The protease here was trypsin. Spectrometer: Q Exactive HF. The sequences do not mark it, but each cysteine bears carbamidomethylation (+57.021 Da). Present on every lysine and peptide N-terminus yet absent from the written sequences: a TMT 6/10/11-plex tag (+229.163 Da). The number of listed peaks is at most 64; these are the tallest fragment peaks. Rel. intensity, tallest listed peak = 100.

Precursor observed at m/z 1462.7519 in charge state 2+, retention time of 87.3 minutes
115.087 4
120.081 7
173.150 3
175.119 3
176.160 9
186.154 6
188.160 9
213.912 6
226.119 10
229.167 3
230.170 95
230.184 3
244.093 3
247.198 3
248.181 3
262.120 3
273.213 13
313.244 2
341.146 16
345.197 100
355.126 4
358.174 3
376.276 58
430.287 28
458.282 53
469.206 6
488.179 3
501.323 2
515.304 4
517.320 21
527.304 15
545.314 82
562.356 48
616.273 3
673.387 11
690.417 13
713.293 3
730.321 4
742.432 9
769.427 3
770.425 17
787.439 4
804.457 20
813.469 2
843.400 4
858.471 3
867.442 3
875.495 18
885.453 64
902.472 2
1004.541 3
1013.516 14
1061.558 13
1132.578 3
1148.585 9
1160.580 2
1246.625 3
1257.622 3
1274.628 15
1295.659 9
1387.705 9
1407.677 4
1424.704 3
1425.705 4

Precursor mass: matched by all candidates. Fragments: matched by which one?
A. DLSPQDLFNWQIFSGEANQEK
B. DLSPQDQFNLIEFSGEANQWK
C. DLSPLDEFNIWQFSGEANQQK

(B)
b and y ions that find a matching peak: 7 for A, 19 for B and 4 for C.

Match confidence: 99%
Fragment assignments: 120.08 immonium F | 226.12 int PQ | 230.17 whole tag | 244.09 int QD | 262.12 int FN | 341.15 int PQD | 345.20 b1 | 376.28 y1 | 430.29 a2 | 458.28 b2 | 469.21 int PQDQ | 517.32 a3 | 527.30 b3-H2O | 545.31 b3 | 562.36 y2 | 616.27 int PQDQF | 673.39 y3-NH3 | 690.42 y3 | 730.32 int PQDQFN | 742.43 a5 | 770.43 b5 | 787.44 y4-NH3 | 804.46 y4 | 858.47 y5-NH3 | 867.44 b6-H2O | 875.50 y5 | 885.45 b6 | 1004.54 y6 | 1013.52 b7 | 1061.56 y7 | 1132.58 a8 | 1148.59 y8 | 1160.58 b8 | 1246.63 a9 | 1274.63 b9 | 1295.66 y9 | 1387.71 b10 | 1407.68 y10-NH3 | 1424.70 y10 | 1425.71 y10 iso1